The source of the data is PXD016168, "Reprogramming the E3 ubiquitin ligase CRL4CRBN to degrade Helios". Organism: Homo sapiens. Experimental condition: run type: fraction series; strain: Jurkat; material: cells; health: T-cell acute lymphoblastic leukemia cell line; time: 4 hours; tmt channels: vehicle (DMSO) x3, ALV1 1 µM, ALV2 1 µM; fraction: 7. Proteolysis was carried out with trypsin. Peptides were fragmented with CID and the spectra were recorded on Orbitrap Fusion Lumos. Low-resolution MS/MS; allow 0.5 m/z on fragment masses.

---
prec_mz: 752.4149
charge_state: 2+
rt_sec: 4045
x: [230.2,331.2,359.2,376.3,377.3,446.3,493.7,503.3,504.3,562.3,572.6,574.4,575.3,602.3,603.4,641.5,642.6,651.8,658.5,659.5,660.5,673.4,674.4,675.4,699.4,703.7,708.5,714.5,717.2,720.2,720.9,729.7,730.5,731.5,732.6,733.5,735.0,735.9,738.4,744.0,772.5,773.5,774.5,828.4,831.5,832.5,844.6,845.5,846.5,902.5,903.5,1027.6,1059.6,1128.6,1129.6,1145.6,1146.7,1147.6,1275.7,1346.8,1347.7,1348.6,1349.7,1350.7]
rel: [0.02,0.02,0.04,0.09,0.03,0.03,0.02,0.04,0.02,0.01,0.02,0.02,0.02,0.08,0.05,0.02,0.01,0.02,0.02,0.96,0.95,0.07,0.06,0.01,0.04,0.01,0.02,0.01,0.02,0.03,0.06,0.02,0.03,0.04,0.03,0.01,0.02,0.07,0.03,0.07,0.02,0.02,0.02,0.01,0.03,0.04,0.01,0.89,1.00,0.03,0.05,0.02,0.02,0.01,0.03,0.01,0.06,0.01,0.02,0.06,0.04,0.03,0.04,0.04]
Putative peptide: [TMT6plex]-ESGVAGDPWK[TMT6plex]
How sure: 99%
Mods: a TMT 6/10/11-plex tag on the N-terminus and a TMT 6/10/11-plex tag on K10 | Share of listed intensity explained: 41% | Bond coverage: 9 of 9 | From protein: Lysine-rich nucleolar protein 1 (KNOP1, Q1ED39) | Taxon: Homo sapiens | Stretches of unproven order: none
Peak annotations:
659.5 y3
845.5 b7
376.3 y1
602.3 b4
673.4 b5
359.2 b1
503.3 b3
730.5 b6
446.3 b2
902.5 y6
831.5 y5
574.4 a4
331.2 a1
562.3 y2